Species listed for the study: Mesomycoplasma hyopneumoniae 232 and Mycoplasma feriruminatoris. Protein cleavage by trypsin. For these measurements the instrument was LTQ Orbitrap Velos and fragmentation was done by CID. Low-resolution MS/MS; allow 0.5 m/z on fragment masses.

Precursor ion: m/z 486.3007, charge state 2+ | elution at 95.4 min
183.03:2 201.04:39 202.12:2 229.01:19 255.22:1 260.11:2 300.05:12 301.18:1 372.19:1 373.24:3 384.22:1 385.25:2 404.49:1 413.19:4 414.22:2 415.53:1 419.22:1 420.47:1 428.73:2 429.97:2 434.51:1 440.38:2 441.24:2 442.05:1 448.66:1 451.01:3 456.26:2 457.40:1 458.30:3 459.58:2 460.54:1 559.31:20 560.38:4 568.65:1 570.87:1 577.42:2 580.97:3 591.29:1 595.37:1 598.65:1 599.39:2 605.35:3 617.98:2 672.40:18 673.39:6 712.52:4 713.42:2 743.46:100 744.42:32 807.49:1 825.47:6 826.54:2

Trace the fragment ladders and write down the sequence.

Precursor (2+) at m/z 486.3007: neutral mass 970.587 Da.

The y ions, taken from the C-terminus, build up from water plus a proton (19.018):
y2 260.11: +241.09 = a gap, perhaps K/Q + L/I
y3 373.24: +113.13 = L/I
y4 559.31: +186.07 = W
y5 672.40: +113.09 = L/I
y6 743.46: +71.06 = A
Remainder from the last y ion to MH+: 228.13 = a gap, perhaps D + L/I, or E + V, or M + P, or N + N

b ladder, starting at 1.007 for a proton, read from the N-terminus:
b2 229.01: +228.00 = a gap, perhaps D + L/I, or E + V, or M + P, or N + N
b3 300.05: +71.04 = A
b4 413.19: +113.14 = L/I
b5 599.39: +186.20 = W
b6 712.52: +113.13 = L/I
b7 825.47: +112.95 = L/I
Taking water and the last b ion from MH+ leaves 128.11 = K/Q

Combined: <gap 228.00>ALWLL(K/Q). These steps give only the mass of each gap. Any L could be I.

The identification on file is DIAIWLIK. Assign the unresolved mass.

DI weighs 228.111, for the gap of 228.00.
Total: 970.585 Da calculated, 970.587 Da from the precursor.

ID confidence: 99%
Annotated peaks: a2 (201.04); b2 (229.01); y2 (260.11); b3 (300.05); y3 (373.24); a4 (385.25); b4 (413.19); y4 (559.31); y4 13C (560.38); b5 (599.39); y5 (672.40); y5 13C (673.39); b6 (712.52); b6 13C (713.42); y6 (743.46); y6 13C (744.42); b7 (825.47); b7 13C (826.54)